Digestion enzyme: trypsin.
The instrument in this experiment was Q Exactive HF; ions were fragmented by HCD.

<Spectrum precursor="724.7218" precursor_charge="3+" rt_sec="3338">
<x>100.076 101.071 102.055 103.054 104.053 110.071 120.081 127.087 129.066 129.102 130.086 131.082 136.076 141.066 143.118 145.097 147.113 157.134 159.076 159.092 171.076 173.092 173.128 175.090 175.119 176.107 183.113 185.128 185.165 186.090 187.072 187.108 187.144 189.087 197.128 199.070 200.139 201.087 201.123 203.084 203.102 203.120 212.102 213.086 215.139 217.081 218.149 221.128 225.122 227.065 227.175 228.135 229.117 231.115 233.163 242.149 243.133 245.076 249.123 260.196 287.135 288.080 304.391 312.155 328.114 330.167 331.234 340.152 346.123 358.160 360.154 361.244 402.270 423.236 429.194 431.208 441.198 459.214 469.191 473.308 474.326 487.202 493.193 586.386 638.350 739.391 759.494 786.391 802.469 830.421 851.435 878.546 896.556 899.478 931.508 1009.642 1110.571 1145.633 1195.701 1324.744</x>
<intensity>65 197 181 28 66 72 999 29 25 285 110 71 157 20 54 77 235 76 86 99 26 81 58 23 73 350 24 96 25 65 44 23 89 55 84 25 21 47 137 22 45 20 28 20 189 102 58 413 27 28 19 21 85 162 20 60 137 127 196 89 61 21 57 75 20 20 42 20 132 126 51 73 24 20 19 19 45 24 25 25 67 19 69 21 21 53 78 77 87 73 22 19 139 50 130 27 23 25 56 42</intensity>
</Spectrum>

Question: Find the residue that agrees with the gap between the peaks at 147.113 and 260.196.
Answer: Observed difference: 113.083. Matching residue: leucine or isoleucine (L/I). Residue mass: 113.084.

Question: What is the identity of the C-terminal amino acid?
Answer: Lysine, K.

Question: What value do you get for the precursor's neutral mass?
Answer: The neutral mass is 2171.144 Da, from (m/z − 1.00728) × 3.

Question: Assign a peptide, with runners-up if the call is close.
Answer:
1) FTEDIELEDAIHTAILTLK: 99%

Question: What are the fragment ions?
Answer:
immonium E	102.055
immonium H	110.071
immonium F	120.081
y1-H2O	129.102
y1-NH3	130.086
y1	147.113
a2	221.128
b2-H2O	231.115
b2	249.123
y2	260.196
int TED-H2O	328.114
int EDI-H2O	340.152
int TED	346.123
int EDI	358.160
b3-H2O	360.154
y3	361.244
int AIHT	423.236
int LEDA	429.194
y4	474.326
int EDIE	487.202
b4	493.193
y7	759.494
y8-H2O	878.546
y8	896.556
y9	1009.642
y11	1195.701
y12	1324.744

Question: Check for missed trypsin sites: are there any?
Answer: No missed sites.